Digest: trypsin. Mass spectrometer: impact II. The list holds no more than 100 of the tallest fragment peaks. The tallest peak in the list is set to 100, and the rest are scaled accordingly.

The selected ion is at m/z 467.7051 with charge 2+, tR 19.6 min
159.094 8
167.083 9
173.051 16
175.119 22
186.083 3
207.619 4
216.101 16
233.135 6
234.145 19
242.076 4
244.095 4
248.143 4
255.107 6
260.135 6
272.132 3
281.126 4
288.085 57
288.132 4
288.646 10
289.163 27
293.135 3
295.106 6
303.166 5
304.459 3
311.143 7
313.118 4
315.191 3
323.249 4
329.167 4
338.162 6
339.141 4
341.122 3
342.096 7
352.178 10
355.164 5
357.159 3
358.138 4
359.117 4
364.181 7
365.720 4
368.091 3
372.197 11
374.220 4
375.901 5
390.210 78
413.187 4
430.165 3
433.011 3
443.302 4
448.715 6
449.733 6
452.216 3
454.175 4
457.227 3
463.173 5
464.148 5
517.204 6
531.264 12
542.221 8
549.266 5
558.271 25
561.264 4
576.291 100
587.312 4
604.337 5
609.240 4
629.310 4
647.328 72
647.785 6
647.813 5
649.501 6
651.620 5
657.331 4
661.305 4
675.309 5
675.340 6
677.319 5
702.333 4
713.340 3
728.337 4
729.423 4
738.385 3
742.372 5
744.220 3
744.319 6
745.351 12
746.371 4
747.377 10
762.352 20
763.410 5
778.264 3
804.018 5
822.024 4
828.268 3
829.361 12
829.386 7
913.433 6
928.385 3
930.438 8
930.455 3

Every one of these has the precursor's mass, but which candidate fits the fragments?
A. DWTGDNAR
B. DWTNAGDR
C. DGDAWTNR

Answer: C
In terms of matched b and y ions, the counts are 1 for A, 2 for B and 9 for C.

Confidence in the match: confident
Peak identities:
y1	175.119
y2	289.163
y3	390.210
y4	576.291
y4(2+)	288.646
y5	647.328
y6	762.352
b3	288.085
b4	359.117
y2-NH3	272.132
y3-H2O	372.197
y4-H2O	558.271
y5-H2O	629.310
internal GDA	244.095
immonium W	159.094